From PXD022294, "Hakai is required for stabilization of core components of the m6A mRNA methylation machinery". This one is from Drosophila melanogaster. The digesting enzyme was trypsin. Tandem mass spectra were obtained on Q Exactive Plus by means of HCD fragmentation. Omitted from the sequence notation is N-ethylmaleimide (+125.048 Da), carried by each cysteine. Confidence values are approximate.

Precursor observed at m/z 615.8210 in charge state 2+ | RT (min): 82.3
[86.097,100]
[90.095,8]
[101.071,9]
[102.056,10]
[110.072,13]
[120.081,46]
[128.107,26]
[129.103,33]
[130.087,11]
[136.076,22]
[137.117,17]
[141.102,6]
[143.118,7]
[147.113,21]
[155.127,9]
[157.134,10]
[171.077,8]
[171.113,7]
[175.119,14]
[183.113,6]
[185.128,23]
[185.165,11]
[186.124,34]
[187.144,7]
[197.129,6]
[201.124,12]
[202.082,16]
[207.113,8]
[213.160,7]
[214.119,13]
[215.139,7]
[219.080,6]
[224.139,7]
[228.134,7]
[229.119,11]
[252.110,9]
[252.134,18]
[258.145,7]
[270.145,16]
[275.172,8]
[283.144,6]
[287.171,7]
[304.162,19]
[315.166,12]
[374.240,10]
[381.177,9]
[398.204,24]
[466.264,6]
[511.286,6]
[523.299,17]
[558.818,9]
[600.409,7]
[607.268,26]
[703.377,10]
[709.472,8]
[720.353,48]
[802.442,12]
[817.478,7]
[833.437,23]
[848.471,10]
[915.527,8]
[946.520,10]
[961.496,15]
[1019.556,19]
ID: [Acetyl]-INQILSTDER (85%)
Precursor mass error: +1.8 ppm | Explained intensity: 39% | Backbone bonds with an ion: 6 of 9 | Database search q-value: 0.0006 | Order not shown by the fragments: I1-N2, S6-D8
Identified fragments: 86.097 is imm. L/I; 101.071 is imm. Q; 102.056 is imm. E; 128.107 is a1; 175.119 is y1; 252.134 is b2-H2O; 270.145 is b2; 304.162 is y2; 381.177 is b3-NH3; 398.204 is b3; 511.286 is b4; 607.268 is y5; 720.353 is y6; 833.437 is y7; 961.496 is y8